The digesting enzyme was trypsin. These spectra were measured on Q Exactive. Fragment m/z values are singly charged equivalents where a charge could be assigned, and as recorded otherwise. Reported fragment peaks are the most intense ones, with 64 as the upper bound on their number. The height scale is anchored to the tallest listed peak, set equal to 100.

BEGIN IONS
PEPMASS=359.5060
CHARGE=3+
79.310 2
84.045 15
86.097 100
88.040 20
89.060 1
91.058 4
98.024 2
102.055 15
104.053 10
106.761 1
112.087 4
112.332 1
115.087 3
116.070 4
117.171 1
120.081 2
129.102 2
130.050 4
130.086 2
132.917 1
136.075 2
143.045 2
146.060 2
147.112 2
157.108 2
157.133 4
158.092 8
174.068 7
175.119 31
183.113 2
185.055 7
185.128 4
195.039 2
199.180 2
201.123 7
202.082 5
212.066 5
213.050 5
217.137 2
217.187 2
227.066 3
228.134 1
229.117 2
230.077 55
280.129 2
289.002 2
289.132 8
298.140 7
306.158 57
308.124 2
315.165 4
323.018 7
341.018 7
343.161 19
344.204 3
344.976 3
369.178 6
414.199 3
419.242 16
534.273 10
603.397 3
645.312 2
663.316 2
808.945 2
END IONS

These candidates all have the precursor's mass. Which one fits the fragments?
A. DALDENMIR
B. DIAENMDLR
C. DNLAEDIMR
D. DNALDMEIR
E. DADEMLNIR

C - DNLAEDIMR.

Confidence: near certain, 99%
Assigned peaks: 86.097 (L/I immonium), 306.158 (y2), 230.077 (b2), 175.119 (y1), 88.040 (a1), 343.161 (b3), 419.242 (y3), 84.045 (E-H2O immonium), 102.055 (E immonium), 104.053 (M immonium), 534.273 (y4), 158.092 (y1-NH3), 289.132 (y2-NH3), 201.123 (DI-CO internal), 212.066 (b2-H2O), 213.050 (b2-NH3), 202.082 (a2), 112.087 (R-NH3 immonium), 315.165 (a3), 157.133 (LA-CO internal), 185.128 (LA internal), 414.199 (b4), 645.312 (y5-H2O), 663.316 (y5), 229.117 (DI internal), 157.108 (y1-H2O), 228.134 (NL internal)